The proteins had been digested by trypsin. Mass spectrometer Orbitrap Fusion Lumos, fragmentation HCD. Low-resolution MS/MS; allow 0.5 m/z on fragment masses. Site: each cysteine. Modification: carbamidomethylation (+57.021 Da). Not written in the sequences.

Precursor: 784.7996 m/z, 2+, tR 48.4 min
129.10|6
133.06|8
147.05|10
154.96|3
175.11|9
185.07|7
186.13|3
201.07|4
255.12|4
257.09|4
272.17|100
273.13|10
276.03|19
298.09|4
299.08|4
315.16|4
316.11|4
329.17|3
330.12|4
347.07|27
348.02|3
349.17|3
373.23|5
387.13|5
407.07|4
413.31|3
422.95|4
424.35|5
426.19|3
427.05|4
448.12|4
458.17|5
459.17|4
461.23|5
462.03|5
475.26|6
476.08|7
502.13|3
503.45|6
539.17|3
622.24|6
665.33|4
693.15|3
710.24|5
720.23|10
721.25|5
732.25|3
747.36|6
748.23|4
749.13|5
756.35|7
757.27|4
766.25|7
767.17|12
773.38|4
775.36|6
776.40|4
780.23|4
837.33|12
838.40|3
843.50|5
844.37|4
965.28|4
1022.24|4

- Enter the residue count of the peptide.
  Peptide length = 14 residues.

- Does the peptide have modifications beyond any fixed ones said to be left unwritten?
  No reportable modification.

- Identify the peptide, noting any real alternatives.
  CDAEAGQGDDYDPR [0.99]

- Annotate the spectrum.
  a1 = 133.06 | y1 = 175.11 | y2-NH3 = 255.12 | y2 = 272.17 | b2 = 276.03 | b3 = 347.07 | y3 = 387.13 | a4 = 448.12 | b4-H2O = 458.17 | b4 = 476.08 | y5 = 665.33 | b7 = 732.25 | y6 = 780.23 | y7 = 837.33 | y7 M+1 = 838.40 | y8 = 965.28

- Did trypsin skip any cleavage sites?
  The peptide contains none.

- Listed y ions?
  y1, y2, y3, y5, y6, y7 and y8.

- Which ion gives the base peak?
  For m/z 272.17, the assignment is y2: the last 2 residues (PR), charge 1+.